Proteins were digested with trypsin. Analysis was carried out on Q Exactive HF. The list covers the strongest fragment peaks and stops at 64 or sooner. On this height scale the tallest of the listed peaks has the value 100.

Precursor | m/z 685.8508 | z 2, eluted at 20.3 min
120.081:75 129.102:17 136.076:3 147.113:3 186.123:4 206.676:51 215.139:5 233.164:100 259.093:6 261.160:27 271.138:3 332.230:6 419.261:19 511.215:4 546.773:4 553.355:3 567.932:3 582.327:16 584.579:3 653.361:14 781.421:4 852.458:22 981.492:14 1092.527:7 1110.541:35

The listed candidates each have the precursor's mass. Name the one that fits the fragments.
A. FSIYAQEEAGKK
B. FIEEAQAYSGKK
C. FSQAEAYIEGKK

B. Matched ions (b and y): 2 for A, 10 for B and 2 for C.

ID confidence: confident
Peak labels: 120.08 is imm F, 129.10 is y1-H2O, 136.08 is imm Y, 147.11 is y1, 186.12 is internal-GK, 233.16 is a2, 259.09 is internal-EE, 261.16 is b2, 271.14 is internal-AQA, 332.23 is y3, 419.26 is y4, 546.77 is y10-H2O++, 582.33 is y5, 653.36 is y6, 781.42 is y7, 852.46 is y8, 981.49 is y9, 1092.53 is y10-H2O, 1110.54 is y10